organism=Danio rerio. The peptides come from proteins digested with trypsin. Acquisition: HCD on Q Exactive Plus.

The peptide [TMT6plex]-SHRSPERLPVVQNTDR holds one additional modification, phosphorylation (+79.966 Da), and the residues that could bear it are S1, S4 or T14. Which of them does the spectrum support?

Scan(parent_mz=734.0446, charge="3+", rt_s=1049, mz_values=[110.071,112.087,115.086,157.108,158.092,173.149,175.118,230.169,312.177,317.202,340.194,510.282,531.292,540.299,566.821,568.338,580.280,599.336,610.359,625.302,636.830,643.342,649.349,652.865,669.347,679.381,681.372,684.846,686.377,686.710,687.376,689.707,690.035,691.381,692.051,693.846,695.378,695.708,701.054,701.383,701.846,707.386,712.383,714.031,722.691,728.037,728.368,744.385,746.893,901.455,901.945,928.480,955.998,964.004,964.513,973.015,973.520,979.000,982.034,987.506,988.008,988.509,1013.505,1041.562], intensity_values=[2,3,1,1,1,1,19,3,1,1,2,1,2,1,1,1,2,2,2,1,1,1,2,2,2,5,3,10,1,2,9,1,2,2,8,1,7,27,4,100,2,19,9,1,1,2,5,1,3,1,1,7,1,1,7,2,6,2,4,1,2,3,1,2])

Fits S4, not S1: b1 at 317.202 and b3 at 610.359. With the modification on S4 there is a fit to y12^2+ at 712.383, y8 at 928.480 and y9 at 1041.562; with it on T14 there is not. The site is S4: [TMT6plex]-SHRS[Phospho]PERLPVVQNTDR.

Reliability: very strong, 99%
Labelled peaks:
ion	m/z
immonium H	110.071
immonium R-NH3	112.087
y1-H2O	157.108
y1-NH3	158.092
y1	175.118
cleaved tag	230.169
b1	317.202
b4-H3PO4^2+	340.194
b7-H3PO4^2+	531.292
b7^2+	580.280
y10^2+	599.336
b3	610.359
b8^2+	636.830
b4-H3PO4	679.381
parent-H3PO4^3+	701.383
y12^2+	712.383
parent-H2O^3+	728.037
parent-NH3^3+	728.368
y13-H3PO4^2+	746.893
y8	928.480
b14^2+	955.998
b15-H3PO4^2+	964.513
b15^2+	1013.505
y9	1041.562